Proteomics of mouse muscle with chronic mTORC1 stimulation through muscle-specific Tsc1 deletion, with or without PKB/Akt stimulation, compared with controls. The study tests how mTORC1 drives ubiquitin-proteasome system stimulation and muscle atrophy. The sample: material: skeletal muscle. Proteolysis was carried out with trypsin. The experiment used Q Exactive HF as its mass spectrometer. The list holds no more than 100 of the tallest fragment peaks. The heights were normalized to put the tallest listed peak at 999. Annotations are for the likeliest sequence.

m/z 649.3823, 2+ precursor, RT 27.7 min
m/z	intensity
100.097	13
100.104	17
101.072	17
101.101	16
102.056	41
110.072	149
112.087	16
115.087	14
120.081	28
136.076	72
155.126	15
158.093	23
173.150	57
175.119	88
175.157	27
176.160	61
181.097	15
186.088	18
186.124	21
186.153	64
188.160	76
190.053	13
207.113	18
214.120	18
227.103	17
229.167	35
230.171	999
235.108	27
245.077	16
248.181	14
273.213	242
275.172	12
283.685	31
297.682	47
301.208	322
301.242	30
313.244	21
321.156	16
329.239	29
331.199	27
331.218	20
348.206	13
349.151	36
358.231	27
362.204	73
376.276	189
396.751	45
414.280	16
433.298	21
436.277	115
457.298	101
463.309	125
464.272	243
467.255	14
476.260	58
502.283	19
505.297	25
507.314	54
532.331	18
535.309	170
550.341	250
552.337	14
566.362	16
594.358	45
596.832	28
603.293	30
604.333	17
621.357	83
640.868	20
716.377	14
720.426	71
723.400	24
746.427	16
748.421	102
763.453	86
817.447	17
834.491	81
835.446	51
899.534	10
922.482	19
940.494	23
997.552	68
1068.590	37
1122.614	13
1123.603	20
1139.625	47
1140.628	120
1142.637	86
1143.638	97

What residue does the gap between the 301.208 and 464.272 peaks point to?
For a gap of 163.064, the match is tyrosine (Y), with residue mass 163.063.

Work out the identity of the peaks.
{"imm(Y)": 136.076, "whole tag": 230.171, "a1": 273.213, "b1": 301.208, "YAN internal": 349.151, "y1": 376.276, "a2": 436.277, "y2": 463.309, "b2": 464.272, "a3": 507.314, "y3-H2O": 532.331, "b3": 535.309, "y3": 550.341, "p-NH3^2": 640.868, "a5": 720.426, "y5-NH3": 746.427, "b5": 748.421, "y5": 763.453, "b6-H2O": 817.447, "y6": 834.491, "b6": 835.446, "b7": 922.482, "y7": 997.552}

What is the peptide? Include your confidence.
(tmt)-AYANVSSK(tmt)
Assignment confidence: 99%

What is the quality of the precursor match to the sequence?
The theoretical m/z is 649.3794, which gives an error of +4.4 ppm.

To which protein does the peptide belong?
Titin (Ttn, A2ASS6), residues 25950 to 25957.

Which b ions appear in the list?
b1, b2, b3, b5, b6 and b7.

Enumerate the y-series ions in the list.
y1, y2, y3, y5, y6 and y7.